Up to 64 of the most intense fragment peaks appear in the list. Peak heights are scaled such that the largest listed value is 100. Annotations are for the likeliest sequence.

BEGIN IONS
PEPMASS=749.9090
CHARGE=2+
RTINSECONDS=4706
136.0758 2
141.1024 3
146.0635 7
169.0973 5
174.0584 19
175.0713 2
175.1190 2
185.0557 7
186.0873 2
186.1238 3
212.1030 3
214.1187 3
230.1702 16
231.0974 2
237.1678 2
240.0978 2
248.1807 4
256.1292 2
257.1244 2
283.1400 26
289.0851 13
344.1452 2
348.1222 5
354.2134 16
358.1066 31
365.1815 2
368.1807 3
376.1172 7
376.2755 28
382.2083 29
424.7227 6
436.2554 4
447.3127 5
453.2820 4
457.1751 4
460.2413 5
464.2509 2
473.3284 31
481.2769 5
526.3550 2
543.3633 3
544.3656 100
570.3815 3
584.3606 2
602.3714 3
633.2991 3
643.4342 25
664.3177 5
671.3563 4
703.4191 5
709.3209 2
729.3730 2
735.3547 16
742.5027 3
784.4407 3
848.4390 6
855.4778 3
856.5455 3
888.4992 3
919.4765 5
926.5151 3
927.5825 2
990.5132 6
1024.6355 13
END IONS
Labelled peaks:
376.2755 y1 +K(tmt)
447.3127 y2 +A
544.3656 y3 +P
643.4342 y4 +V
742.5027 y5 +V
856.5455 y6 +N
927.5825 y7 +A
1024.6355 y8 +P
174.0584 b1 +(ac)-M
289.0851 b2 +D
376.1172 b3 +S
526.3550 y3-H2O
358.1066 b3-H2O
457.1751 b4-H2O
146.0635 a1
348.1222 a3
141.1024 int(PA-CO)
169.0973 int(PA)
186.0873 int(AN)
186.1238 int(NV-CO)
214.1187 int(NV)
283.1400 int(PAN)
382.2083 int(VPAN)
481.2769 int(PANVV)
230.1702 cleaved tag
Proposed peptide: (ac)-MDSVPANVVPAK(tmt)
Certainty: secure, 99%
Modified residues: acetylation on the N-terminus and a TMT 6/10/11-plex tag on K12 | Precursor mass error: -2.0 ppm | Bond coverage: 11 of 11 | Protein's organism: Drosophila melanogaster | Precursor neutral mass: 1497.803 Da

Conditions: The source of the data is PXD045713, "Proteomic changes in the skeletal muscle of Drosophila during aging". This one is from Drosophila melanogaster. Conditions of this sample: run type: fraction series; strain: w1118; material: thorax (skeletal muscle), male; mixed conditions: age 1 week and 8 weeks; fraction: 12. The protease here was trypsin. Acquisition details: instrument Orbitrap Fusion, fragmentation HCD.